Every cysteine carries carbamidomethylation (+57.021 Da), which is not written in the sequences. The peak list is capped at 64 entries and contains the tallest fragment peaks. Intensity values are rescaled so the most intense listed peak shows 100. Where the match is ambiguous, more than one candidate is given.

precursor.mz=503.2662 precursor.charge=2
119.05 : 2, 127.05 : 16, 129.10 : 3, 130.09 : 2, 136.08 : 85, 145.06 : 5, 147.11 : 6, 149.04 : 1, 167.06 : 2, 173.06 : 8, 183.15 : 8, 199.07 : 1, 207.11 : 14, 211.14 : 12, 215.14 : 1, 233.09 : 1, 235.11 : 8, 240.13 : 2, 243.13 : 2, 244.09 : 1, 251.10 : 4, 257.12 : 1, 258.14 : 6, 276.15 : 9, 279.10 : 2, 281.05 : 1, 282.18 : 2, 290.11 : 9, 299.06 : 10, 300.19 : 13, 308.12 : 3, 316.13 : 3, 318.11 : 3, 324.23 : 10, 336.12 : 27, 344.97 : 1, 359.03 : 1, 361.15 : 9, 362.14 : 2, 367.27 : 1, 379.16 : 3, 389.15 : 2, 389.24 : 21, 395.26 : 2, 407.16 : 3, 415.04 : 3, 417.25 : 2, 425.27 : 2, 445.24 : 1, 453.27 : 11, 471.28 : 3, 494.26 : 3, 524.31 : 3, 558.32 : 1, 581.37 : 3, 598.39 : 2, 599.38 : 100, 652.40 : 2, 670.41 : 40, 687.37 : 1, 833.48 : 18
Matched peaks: {"y1-H2O": 129.10, "y1-NH3": 130.09, "imm Y": 136.08, "a2": 145.06, "y1": 147.11, "b2": 173.06, "internal PI-CO": 183.15, "internal YA-CO": 207.11, "internal PI": 211.14, "internal LQ(deam)-CO": 215.14, "internal YA": 235.11, "internal LQ(deam)": 243.13, "internal DY-CO": 251.10, "y2-H2O": 258.14, "y2": 276.15, "internal DY": 279.10, "internal API": 282.18, "y5²⁺": 300.19, "a3": 308.12, "b3-H2O": 318.11, "internal PIL": 324.23, "b3": 336.12, "a4": 379.16, "y3": 389.24, "internal APIL": 395.26, "b4": 407.16, "y7²⁺": 417.25, "internal YAPI": 445.24, "internal PILQ(deam)": 453.27, "precursor-H2O²⁺": 494.26, "y5": 599.38, "y6": 670.41, "y7": 833.48}
Best candidate: GDYAPILQ(deam)K
Confidence: almost certain
PTMs: deamidation on Q8
Molecular formula: C46H72N10O15
Calculated mass: 1004.5179 Da
Precursor mass error: -0.0 ppm
Intensity explained: 83%
Protein match: Dipeptidyl peptidase 3 (DPP3, Q9NY33)
Location: 249-257
Species: Homo sapiens
Observed mass: 1004.518 Da
Order not fixed by the main ion series: G1-D2, P5-I6

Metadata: The biological material was derived from Homo sapiens. The digestion used trypsin. The fragments were produced by HCD.